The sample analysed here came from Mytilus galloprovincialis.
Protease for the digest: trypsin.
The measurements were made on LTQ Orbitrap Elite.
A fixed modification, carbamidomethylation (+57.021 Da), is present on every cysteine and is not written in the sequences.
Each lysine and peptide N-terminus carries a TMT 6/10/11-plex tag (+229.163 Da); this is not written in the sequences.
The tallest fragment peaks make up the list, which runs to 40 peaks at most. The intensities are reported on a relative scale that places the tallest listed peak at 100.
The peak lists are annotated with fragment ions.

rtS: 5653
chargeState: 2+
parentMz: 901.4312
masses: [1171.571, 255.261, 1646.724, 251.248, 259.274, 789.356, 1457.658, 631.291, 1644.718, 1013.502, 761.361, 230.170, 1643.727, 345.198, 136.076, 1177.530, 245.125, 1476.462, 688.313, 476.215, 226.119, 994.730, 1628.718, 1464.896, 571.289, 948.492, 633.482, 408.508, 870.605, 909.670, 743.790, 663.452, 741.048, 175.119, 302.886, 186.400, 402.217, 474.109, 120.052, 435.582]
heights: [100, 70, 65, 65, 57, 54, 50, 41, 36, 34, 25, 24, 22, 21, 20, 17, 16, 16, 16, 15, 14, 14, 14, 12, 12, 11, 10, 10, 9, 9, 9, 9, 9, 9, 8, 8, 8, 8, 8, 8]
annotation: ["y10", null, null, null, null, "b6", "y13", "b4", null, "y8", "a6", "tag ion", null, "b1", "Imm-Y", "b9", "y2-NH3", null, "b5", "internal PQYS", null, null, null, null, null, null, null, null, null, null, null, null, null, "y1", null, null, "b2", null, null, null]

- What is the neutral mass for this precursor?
  1800.848 Da, where the mass equals 2 times (m/z − 1.00728).

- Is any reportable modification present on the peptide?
  The answer is no.

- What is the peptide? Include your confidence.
  DGNDGTPQYSLYSR
Confidence: 99%

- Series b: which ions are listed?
  b1, b2, b4, b5, b6 and b9.

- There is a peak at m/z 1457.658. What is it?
  For m/z 1457.658, the assignment is y13: the last 13 residues (GNDGTPQYSLYSR), charge 1+.

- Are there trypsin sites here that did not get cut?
  Missed sites: 0.

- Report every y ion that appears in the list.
  y1, y8, y10 and y13.